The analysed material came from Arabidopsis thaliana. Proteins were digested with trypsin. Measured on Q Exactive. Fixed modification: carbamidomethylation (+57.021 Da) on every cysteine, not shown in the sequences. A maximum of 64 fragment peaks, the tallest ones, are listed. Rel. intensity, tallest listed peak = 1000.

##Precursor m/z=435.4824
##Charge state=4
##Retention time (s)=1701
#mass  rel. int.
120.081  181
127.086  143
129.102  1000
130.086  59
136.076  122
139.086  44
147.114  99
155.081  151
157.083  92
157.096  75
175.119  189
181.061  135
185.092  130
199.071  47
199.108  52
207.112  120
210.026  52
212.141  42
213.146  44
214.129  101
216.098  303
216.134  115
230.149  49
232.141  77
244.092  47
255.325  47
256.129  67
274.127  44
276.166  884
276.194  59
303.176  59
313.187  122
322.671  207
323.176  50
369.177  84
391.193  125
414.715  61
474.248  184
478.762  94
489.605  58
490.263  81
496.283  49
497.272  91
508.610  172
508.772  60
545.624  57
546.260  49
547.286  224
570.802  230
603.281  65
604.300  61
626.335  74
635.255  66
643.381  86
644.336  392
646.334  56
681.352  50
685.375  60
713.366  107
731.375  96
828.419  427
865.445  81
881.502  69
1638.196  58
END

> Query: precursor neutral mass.
The value is 1737.900 Da, the product of (m/z − 1.00728) and 4.

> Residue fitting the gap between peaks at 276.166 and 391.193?
A difference of 115.027 is observed; it matches aspartate (D), residue mass 115.027.

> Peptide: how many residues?
The peptide has 17 residues.

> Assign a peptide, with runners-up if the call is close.
SQGPTKPSKPSPGVDTR
Certainty: confident, 99%

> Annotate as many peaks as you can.
GP-CO internal (127.086); GV-CO internal (129.102); GP internal (155.081); GV internal (157.096); y1+ (175.119); PS internal (185.092); b2-NH3+ (199.071); PT internal (199.108); TK-H2O internal (212.141); b2+ (216.098); SK internal (216.134); TK internal (230.149); GPT internal (256.129); y2+ (276.166); KPS internal (313.187); y6++ (322.671); PGVD internal (369.177); y3+ (391.193); y8++ (414.715); y9++ (478.762); y14+++ (489.605); y4+ (490.263); PSKPS internal (497.272); y15+++ (508.610); y5+ (547.286); y11++ (570.802); y6+ (644.336); y13++ (685.375); y7-H2O+ (713.366); y7+ (731.375); y8+ (828.419)

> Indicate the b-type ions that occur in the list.
b2.

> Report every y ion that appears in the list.
y1, y2, y3, y4, y5, y6, y7, y8, y9, y11, y13, y14 and y15.